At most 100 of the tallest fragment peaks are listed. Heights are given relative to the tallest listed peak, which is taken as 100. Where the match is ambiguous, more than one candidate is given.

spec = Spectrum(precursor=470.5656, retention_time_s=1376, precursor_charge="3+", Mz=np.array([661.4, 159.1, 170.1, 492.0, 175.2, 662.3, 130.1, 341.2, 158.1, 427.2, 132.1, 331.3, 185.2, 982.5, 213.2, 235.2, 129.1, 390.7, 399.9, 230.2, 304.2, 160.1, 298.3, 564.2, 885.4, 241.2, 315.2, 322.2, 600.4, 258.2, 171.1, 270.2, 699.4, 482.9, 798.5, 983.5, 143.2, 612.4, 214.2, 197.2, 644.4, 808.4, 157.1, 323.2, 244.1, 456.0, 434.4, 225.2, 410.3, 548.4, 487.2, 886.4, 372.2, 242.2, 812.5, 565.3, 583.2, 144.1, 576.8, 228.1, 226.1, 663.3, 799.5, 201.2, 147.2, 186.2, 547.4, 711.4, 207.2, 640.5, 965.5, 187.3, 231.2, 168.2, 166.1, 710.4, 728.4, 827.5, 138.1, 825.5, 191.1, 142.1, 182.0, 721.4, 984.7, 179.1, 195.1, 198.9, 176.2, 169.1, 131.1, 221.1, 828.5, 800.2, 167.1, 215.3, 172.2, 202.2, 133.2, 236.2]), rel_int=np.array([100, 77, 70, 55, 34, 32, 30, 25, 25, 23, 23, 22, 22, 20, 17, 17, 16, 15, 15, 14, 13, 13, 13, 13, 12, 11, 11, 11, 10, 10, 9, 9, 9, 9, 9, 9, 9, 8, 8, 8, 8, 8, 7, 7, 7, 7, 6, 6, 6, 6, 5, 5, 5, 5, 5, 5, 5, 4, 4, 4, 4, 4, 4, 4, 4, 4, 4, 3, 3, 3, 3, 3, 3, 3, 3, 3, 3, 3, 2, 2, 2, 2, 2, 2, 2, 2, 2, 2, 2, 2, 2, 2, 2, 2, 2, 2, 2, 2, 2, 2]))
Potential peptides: {"WAGLPSHPHHDR": "99%"}
PTMs: none | Elemental formula: C63H88N22O16 | Monoisotopic mass: 1408.6749 Da | Precursor error: +0.1 ppm | Matched intensity: 50% | Cleavages seen: 9 of 11 | Measured neutral mass: 1408.675 Da
Interpreted peaks: y1-H2O 157.1, y1-NH3 or b3²⁺ 158.1, immonium W 159.1, y1 175.2, a2 230.2, b2 258.2, b3 315.2, y5²⁺ 331.3, y6-H2O²⁺ 390.7, y6²⁺ 399.9, y3 427.2, y8-H2O²⁺ 482.9, y8²⁺ 492.0, y9²⁺ 548.4, y4 564.2, y4 M+1 565.3, y10²⁺ 576.8, b6 or y11²⁺ 612.4, y5 661.4, y5 M+1 662.3, y6 798.5, y6 M+1 799.5, y7 885.4, y7 M+1 886.4, y8 982.5

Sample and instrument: Biological source: Mycolicibacterium smegmatis. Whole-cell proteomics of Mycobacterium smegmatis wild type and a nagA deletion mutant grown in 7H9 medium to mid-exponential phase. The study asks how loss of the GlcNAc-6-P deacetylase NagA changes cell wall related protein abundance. Experimental condition: material: whole cells; medium: Middlebrook 7H9; time: mid-exponential phase (OD600 0.8); genotype: wild type. Cleaved with trypsin. Source instrument: Orbitrap Fusion. Fragment masses are of low resolution, good to about 0.5 m/z.